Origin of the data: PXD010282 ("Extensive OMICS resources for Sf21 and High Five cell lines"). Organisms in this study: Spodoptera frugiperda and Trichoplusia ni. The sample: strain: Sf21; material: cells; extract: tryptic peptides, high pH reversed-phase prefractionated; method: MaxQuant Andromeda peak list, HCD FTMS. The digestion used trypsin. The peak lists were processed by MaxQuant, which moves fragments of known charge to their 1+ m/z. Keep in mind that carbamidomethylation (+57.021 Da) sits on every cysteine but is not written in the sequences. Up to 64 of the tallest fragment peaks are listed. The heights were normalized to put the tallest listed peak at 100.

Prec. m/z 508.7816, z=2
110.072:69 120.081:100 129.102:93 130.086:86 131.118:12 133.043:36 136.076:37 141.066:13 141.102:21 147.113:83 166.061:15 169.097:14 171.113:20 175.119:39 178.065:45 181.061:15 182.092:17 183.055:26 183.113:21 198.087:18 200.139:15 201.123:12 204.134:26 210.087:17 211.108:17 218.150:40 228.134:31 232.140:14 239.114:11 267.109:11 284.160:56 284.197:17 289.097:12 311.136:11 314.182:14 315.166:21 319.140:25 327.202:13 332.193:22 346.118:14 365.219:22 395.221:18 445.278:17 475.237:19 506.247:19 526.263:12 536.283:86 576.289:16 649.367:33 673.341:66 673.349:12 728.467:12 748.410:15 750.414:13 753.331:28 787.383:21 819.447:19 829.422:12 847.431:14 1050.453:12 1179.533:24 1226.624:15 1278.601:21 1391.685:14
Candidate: CQGLIIQGK, 0.99
Formula: C43H77N13O13S; Monoisotopic mass: 1015.5485 Da; Precursor mass error: +0.2 ppm; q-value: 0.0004; Precursor neutral mass: 1015.549 Da; Residues whose order the peaks leave open: C1-Q2
Marked peaks:
110.072 69 unknown
120.081 100 unknown
129.102 93 y1-H2O
130.086 86 y1-NH3
131.118 12 unknown
133.043 36 a1
136.076 37 unknown
141.066 13 unknown
141.102 21 unknown
147.113 83 y1
166.061 15 unknown
169.097 14 unknown
171.113 20 unknown
175.119 39 unknown
178.065 45 unknown
181.061 15 unknown
182.092 17 unknown
183.055 26 unknown
183.113 21 unknown
198.087 18 unknown
200.139 15 unknown
201.123 12 unknown
204.134 26 y2
210.087 17 unknown
211.108 17 unknown
218.150 40 unknown
228.134 31 unknown
232.140 14 unknown
239.114 11 unknown
267.109 11 unknown
284.160 56 unknown
284.197 17 unknown
289.097 12 b2
311.136 11 unknown
314.182 14 y3-H2O
315.166 21 y3-NH3
319.140 25 unknown
327.202 13 unknown
332.193 22 y3
346.118 14 b3
365.219 22 unknown
395.221 18 unknown
445.278 17 y4
475.237 19 unknown
506.247 19 unknown
526.263 12 unknown
536.283 86 unknown
576.289 16 unknown
649.367 33 unknown
673.341 66 unknown
673.349 12 unknown
728.467 12 y7
748.410 15 unknown
750.414 13 unknown
753.331 28 unknown
787.383 21 unknown
819.447 19 unknown
829.422 12 unknown
847.431 14 unknown
1050.453 12 unknown
1179.533 24 unknown
1226.624 15 unknown
1278.601 21 unknown
1391.685 14 unknown